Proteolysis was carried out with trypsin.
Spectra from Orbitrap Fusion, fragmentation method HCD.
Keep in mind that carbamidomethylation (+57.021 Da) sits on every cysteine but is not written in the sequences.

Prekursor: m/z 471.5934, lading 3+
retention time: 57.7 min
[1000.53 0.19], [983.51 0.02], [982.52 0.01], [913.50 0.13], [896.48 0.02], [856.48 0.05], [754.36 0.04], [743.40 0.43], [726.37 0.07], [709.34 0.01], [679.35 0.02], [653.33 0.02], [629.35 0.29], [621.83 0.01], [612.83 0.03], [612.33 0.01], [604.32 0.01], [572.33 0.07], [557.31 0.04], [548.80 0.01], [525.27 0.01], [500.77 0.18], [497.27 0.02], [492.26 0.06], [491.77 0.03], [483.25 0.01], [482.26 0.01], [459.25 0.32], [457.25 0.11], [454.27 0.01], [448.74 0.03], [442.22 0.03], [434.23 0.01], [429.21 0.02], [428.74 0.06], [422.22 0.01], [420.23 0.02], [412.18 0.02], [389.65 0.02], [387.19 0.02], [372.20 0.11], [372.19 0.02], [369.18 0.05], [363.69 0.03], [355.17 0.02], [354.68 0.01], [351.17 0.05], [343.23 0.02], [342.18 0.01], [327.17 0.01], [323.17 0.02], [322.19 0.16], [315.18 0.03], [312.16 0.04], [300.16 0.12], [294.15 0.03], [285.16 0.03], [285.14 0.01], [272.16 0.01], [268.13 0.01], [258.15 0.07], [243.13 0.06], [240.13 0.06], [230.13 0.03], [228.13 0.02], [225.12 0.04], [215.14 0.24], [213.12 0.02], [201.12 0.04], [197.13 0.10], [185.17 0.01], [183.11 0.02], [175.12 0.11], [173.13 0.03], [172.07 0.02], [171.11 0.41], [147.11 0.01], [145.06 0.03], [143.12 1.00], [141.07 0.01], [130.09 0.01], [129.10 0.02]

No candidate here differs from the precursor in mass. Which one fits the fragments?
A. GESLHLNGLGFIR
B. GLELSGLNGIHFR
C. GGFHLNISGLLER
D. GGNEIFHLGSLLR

Answer B: GLELSGLNGIHFR.

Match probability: 0.99
Peak identities:
a2: 143.12
int. SG: 145.06
b2: 171.11
int. NG: 172.07
int. LS-CO: 173.13
y1: 175.12
int. LS-H2O: 183.11
int. LS: 201.12
int. LE-CO: 215.14
int. LE-H2O: 225.12
int. LN: 228.13
y3²⁺: 230.13
int. LSG-H2O: 240.13
int. LE: 243.13
int. LSG: 258.15
a3: 272.16
int. HF: 285.14
int. GLN: 285.16
b3: 300.16
y5²⁺: 315.18
y2: 322.19
int. GLNG: 342.18
y6-NH3²⁺: 363.69
int. SGLN: 372.19
y6²⁺: 372.20
int. ELSG: 387.19
y7-NH3²⁺: 420.23
int. NGIH: 422.22
y7²⁺: 428.74
y3-NH3: 442.22
y8-NH3²⁺: 448.74
y8²⁺: 457.25
y3: 459.25
b5-H2O: 482.26
y9-H2O²⁺: 491.77
y9-NH3²⁺: 492.26
y9²⁺: 500.77
y10-NH3²⁺: 548.80
y10²⁺: 557.31
y4: 572.33
y5-NH3: 612.33
y11-H2O²⁺: 612.83
y11²⁺: 621.83
y5: 629.35
y6-NH3: 726.37
y6: 743.40
y7: 856.48
y8-NH3: 896.48
y8: 913.50
y9-H2O: 982.52
y9-NH3: 983.51
y9: 1000.53